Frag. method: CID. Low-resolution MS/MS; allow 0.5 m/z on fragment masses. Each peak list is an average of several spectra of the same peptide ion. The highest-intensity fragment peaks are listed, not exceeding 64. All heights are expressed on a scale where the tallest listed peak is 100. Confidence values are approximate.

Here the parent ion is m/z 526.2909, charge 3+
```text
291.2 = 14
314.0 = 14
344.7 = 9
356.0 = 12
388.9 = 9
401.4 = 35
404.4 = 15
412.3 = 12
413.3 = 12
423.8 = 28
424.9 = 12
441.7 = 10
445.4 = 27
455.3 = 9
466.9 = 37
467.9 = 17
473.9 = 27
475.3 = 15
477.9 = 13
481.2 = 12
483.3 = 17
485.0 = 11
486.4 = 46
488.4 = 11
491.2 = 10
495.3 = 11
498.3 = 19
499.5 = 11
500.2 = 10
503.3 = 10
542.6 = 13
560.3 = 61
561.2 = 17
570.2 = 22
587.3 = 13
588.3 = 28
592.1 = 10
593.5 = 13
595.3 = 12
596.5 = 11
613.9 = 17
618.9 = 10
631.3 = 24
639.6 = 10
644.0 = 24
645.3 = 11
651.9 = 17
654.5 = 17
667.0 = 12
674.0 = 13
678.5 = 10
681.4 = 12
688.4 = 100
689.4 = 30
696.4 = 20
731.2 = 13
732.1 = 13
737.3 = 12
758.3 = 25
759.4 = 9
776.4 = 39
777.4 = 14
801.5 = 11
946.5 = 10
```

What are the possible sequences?
EDFTIGILGAGVLGSK 0.99

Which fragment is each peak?
291.2	y3+
344.7	y8++
401.4	y9++
404.4	y4+
445.4	b8++
473.9	b9++
486.4	y11++
503.3	y5+
560.3	y6+
561.2	y6+ iso1
587.3	b12++
588.3	b5-H2O+
593.5	y13++
631.3	y7+
644.0	b13++
645.3	b6-H2O+
667.0	y14++
688.4	y8+
689.4	y8+ iso1
776.4	b7+
777.4	b7+ iso1
801.5	y9+
946.5	b9+

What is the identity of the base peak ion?
At m/z 688.4 the ion is y8+, which denotes the last 8 residues (GAGVLGSK), charge 1+.

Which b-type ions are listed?
b7, b8, b9, b12 and b13.

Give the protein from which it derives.
Glyoxylate/hydroxypyruvate reductase A (ghrA, P75913), residues 135 to 150.